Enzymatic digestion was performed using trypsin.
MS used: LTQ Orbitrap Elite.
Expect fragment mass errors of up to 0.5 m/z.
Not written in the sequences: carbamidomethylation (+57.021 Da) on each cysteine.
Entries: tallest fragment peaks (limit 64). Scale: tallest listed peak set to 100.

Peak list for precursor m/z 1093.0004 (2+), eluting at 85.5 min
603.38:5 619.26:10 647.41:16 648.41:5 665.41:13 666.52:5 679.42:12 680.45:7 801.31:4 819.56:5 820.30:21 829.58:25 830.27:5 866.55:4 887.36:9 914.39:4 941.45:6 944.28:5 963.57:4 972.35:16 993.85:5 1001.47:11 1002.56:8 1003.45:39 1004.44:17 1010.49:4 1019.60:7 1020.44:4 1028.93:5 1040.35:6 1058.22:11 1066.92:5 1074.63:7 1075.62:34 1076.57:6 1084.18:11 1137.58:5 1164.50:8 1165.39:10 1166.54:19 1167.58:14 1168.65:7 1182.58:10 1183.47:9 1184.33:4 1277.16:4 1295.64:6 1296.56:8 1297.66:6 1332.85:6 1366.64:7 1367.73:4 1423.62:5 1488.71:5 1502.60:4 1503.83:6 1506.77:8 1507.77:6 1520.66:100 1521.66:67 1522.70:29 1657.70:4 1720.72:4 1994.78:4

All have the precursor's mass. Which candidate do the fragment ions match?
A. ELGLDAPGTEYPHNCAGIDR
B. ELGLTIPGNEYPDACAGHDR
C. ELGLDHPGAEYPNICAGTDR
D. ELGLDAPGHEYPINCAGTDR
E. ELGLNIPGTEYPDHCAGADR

C (ELGLDHPGAEYPNICAGTDR). Matching b and y ions: 6 for A, 3 for B, 18 for C, 13 for D and 4 for E.

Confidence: 0.99
Peaks accounted for: y6+ = 679.42 | y9+ = 1003.45 | y10+ = 1166.54 | y11+ = 1295.64 | y12+ = 1366.64 | y13+ = 1423.62 | y14+ = 1520.66 | y15+ = 1657.70 | y15++ = 829.58 | y16++ = 887.36 | y18++ = 972.35 | b6+ = 665.41 | b8+ = 819.56 | b10+ = 1019.60 | b11+ = 1182.58 | b14+ = 1506.77 | b6-H2O+ = 647.41 | b8-H2O+ = 801.31 | b10-H2O+ = 1001.47 | b11-H2O+ = 1164.50 | b14-H2O+ = 1488.71 | b16-NH3+ = 1720.72 | precursor-H2O++ = 1084.18 | b6+ 13C = 666.52 | y6+ 13C = 680.45 | b10-H2O+ 13C = 1002.56 | y9+ 13C = 1004.44 | b10+ 13C = 1020.44 | y10+ 13C = 1167.58 | b11+ 13C = 1183.47 | y12+ 13C = 1367.73 | b14+ 13C = 1507.77 | y14+ 13C = 1521.66